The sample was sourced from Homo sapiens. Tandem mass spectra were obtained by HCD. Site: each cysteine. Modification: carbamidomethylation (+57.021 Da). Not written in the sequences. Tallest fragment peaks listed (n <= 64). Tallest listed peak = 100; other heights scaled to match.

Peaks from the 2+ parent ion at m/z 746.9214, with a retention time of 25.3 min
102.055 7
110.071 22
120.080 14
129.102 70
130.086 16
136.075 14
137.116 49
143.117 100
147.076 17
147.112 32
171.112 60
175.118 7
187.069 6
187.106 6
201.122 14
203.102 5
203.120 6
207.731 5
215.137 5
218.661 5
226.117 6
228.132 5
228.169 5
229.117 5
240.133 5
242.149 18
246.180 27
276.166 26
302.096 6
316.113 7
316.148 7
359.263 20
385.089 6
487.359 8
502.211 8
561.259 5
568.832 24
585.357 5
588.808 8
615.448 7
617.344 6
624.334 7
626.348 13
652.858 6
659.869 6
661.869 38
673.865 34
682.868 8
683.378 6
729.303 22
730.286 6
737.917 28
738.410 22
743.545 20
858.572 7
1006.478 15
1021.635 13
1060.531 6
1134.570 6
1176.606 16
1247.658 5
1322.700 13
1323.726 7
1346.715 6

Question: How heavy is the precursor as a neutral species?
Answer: With 1.00728 as the proton mass, (m/z − 1.00728) × 2 = 1491.828 Da.

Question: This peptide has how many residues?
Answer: Number of residues: 13.

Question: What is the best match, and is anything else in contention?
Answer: GIADDYDKKKLVK
Est. probability: 99%

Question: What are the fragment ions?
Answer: y1 = 147.112; y2 = 246.180; y3 = 359.263; y4 = 487.359; y5 = 615.448; y6 = 743.545; y7 = 858.572; y8 = 1021.635; y9²⁺ = 568.832; y10²⁺ = 626.348; y11²⁺ = 661.869; b2 = 171.112; b3 = 242.149; b9 = 1006.478; b10 = 1134.570; b11 = 1247.658; b11²⁺ = 624.334; b12 = 1346.715; b12²⁺ = 673.865; y1-H2O = 129.102; y1-NH3 = 130.086; y2-H2O = 228.169; y10-H2O²⁺ = 617.344; y11-H2O²⁺ = 652.858; a2 = 143.117; p-H2O²⁺ = 737.917; p-NH3²⁺ = 738.410; internal AD = 187.069; internal ADD = 302.096; imm Y = 136.075